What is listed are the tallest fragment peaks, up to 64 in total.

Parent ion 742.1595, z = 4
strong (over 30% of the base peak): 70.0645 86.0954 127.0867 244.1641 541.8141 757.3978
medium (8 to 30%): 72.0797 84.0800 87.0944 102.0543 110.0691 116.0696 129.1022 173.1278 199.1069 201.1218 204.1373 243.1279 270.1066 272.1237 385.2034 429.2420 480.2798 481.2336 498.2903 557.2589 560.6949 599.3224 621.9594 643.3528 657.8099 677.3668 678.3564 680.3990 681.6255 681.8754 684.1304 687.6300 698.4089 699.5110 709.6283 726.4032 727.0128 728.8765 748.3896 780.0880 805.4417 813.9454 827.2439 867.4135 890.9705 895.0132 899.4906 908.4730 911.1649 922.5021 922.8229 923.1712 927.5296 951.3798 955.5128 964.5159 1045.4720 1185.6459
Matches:
1. LSPTVSIIDIEK[Carbamyl]LGTASDPKDTIVGQPK (40%)
2. something unlisted (60%)
Observed mass: 2964.609 Da
Peak identities:
m/z 70.0645: immonium P
m/z 72.0797: immonium V
m/z 84.0800: immonium K-NH3
m/z 86.0954: immonium L/I
m/z 102.0543: immonium E
m/z 129.1022: y(1)-H2O
m/z 173.1278: a(2)
m/z 199.1069: int PT
m/z 201.1218: b(2)
m/z 244.1641: y(2)
m/z 385.2034: int SPTV
m/z 429.2420: y(4)
m/z 480.2798: b(5)-H2O
m/z 498.2903: b(5)
m/z 541.8141: y(10)^2
m/z 599.3224: y(11)^2
m/z 678.3564: y(13)^2
m/z 680.3990: b(7)-H2O
m/z 698.4089: b(7)
m/z 728.8765: y(14)^2
m/z 748.3896: y(15)-H2O^2
m/z 757.3978: y(15)^2
m/z 813.9454: y(16)^2
m/z 890.9705: y(17)-NH3^2
m/z 899.4906: y(17)^2
m/z 922.5021: y(26)^3
m/z 955.5128: y(18)-NH3^2

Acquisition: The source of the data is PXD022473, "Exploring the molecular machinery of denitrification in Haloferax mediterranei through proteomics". In terms of species, the sample is from Haloferax mediterranei ATCC 33500. Enzyme: trypsin. Peptides were fragmented with CID.